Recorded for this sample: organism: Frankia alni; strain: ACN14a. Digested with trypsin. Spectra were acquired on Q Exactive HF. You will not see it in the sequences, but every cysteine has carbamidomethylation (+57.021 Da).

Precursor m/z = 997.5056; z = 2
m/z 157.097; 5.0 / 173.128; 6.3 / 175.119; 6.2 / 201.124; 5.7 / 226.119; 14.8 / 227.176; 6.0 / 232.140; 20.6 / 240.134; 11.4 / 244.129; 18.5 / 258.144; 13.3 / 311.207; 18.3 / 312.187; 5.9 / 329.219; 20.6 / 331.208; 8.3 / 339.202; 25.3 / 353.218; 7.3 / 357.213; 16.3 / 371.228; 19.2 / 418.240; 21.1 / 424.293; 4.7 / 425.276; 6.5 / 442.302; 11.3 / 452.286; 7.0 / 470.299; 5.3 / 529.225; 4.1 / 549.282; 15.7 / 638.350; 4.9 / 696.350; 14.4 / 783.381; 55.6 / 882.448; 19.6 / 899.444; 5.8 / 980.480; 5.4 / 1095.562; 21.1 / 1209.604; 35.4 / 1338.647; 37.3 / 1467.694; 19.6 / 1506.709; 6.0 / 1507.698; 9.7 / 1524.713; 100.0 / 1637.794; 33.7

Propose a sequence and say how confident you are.
1) VASILGDENVNVSFMSVGR: 0.99

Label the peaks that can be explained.
- y1 +R, 175.12
- y2 +G, 232.14
- y3 +V, 331.21
- y4 +S, 418.24
- y5 +M, 549.28
- y6 +F, 696.35
- y7 +S, 783.38
- y8 +V, 882.45
- y10 +VN, 1095.56
- y11 +N, 1209.60
- y12 +E, 1338.65
- b3 +VAS, 258.14
- b4 +I, 371.23
- b9, 899.44
- b3-H2O, 240.13
- b4-H2O, 353.22
- b7-H2O, 638.35
- int VG, 157.10
- int SI-CO, 173.13
- int SI, 201.12
- int SVG-H2O, 226.12
- int IL, 227.18
- int SVG, 244.13

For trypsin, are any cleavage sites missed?
Missed cleavages: none.

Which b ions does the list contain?
b3, b4 and b9.